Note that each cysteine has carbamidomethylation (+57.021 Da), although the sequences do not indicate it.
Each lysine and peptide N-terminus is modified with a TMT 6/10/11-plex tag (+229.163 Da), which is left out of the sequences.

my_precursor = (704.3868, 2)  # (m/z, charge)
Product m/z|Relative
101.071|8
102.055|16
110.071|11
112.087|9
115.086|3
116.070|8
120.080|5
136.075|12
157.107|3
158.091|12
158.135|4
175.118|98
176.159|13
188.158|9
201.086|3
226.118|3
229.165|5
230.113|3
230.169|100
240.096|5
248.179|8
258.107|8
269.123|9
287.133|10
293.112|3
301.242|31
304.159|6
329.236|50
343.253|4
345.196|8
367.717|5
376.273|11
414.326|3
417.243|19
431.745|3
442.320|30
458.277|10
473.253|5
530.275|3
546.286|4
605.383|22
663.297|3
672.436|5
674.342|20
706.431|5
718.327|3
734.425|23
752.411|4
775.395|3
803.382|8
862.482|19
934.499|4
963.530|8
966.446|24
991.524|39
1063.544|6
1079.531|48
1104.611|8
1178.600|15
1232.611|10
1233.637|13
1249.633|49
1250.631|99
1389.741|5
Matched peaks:
- 175.118: y(1) +R
- 304.159: y(2) +E
- 417.243: y(3) +I
- 546.286: y(4) +E
- 674.342: y(5) +Q
- 803.382: y(6) +Q(deam)
- 966.446: y(7) +Y
- 1079.531: y(8) +I
- 329.236: b(1) +V
- 442.320: b(2) +I
- 605.383: b(3) +Y
- 734.425: b(4) +Q(deam)
- 862.482: b(5) +Q
- 991.524: b(6) +E
- 1104.611: b(7) +I
- 157.107: y(1)-H2O
- 158.091: y(1)-NH3
- 287.133: y(2)-NH3
- 301.242: a(1)
- 414.326: a(2)
- 706.431: a(4)
- 963.530: a(6)
- 230.113: Q(deam)Q-CO internal
- 258.107: Q(deam)Q internal
- 293.112: YQ(deam) internal
- 101.071: imm. Q
- 102.055: imm. E
- 112.087: imm. R-NH3
- 136.075: imm. Y
- 230.169: tag ion
Peptide call: VIYQ(deam)QEIER [0.99]
Formula: C60[13C]4H103N14[15N]O20
Mass error: -1.3 ppm
Bonds covered: 8 of 8
Measured neutral mass: 1406.759 Da

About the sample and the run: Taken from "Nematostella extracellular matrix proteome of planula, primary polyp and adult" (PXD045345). Species sampled: Nematostella vectensis. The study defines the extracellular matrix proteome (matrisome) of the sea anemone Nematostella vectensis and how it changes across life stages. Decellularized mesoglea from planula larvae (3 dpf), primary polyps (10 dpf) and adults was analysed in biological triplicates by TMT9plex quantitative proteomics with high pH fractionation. Recorded for this sample: material: decellularized mesoglea (extracellular matrix). The protease used was trypsin. For these measurements the instrument was Q Exactive.